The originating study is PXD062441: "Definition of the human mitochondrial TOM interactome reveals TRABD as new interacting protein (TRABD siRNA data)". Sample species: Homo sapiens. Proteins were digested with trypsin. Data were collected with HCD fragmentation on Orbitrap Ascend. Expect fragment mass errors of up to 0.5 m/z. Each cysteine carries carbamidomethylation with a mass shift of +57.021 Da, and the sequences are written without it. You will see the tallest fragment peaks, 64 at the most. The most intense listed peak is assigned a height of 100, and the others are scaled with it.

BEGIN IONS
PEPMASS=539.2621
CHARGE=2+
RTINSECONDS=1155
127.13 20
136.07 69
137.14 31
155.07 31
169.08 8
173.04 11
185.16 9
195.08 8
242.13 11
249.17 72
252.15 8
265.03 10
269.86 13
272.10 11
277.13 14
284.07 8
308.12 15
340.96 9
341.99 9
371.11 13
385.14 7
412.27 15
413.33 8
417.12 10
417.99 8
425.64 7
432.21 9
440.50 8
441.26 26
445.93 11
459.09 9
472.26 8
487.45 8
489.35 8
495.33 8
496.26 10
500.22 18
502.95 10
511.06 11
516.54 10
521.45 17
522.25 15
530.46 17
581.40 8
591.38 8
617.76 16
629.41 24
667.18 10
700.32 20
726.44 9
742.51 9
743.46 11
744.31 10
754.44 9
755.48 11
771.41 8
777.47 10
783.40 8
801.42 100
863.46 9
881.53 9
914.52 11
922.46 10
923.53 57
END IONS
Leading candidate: YLTAEETDK(+8.01) - 0.99
Mods: a heavy SILAC label on K9
Molecular formula: C40[13C]6H72N8[15N]2O19
Theoretical neutral mass: 1076.5117 Da
Mass error: -1.9 ppm
Cleavages seen: 7 of 8
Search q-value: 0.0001
Order not shown by the fragments: T7-D8
Labelled peaks: 155.07 -> y1, 249.17 -> a2, 252.15 -> y2-18, 277.13 -> b2, 371.11 -> y3, 500.22 -> y4, 530.46 -> prec-18^2, 629.41 -> y5, 700.32 -> y6, 801.42 -> y7, 914.52 -> y8, 923.53 -> b8